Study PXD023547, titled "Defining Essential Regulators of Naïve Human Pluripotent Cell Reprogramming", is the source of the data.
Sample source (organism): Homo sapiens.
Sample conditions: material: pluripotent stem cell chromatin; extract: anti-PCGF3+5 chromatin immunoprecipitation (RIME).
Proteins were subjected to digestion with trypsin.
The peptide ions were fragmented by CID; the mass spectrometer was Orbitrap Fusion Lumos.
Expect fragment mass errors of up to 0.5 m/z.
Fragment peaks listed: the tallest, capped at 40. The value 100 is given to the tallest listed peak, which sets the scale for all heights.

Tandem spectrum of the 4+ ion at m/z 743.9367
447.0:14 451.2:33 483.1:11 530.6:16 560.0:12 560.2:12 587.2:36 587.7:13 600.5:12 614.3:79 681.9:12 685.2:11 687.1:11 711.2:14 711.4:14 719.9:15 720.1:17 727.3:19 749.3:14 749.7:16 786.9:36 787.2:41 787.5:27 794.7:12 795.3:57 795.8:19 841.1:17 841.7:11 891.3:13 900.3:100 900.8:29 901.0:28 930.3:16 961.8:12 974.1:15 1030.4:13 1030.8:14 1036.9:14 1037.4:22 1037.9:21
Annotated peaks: y1 = 451.2; y2 = 614.3; y3 = 727.3; y6^2 = 587.2; b9^2 = 795.3; b11^2 = 900.3; b13^2 = 1030.8
ID: [+304.2071]-NLPLGWDGK[+304.2071]PIPYWLYK[+304.2071] (fairly confident)
Modified residues: a TMTpro tag on the N-terminus, a TMTpro tag on K9 and a TMTpro tag on K17 | Formula: C127[13C]21H221N25[15N]6O32 | Calculated monoisotopic mass: 2971.7146 Da | Matched intensity: 38% | Bonds covered: 6 of 16 | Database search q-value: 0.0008 | Protein: Splicing factor 3A subunit 3 (SF3A3, Q12874) | Protein positions: 382-398 | Protein's organism: Homo sapiens | Observed mass: 2971.718 Da